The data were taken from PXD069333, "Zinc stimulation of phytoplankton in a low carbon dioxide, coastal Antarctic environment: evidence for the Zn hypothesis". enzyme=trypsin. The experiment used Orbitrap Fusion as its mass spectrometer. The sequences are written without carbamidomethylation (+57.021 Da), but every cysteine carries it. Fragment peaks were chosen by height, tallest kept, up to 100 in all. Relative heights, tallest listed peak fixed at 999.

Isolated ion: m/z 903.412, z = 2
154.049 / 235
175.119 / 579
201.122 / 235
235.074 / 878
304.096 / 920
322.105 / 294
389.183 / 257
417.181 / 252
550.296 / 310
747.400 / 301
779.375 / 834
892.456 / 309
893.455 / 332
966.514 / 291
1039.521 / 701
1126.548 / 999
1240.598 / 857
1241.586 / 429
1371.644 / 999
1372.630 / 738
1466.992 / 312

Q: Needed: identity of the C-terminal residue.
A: The residue is arginine (R).

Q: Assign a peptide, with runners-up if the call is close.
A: SM[Oxidation]SIMNSFINDVFER
Conf.: firm, 99%

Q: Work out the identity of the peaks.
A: {"y1": 175.12, "int(SI)": 201.12, "b2": 235.07, "b3-H2O": 304.10, "b3": 322.11, "b4-H2O": 417.18, "y4": 550.30, "y6": 779.38, "y7": 892.46, "y7 iso1": 893.46, "y8": 1039.52, "y9": 1126.55, "y10": 1240.60, "y11": 1371.64}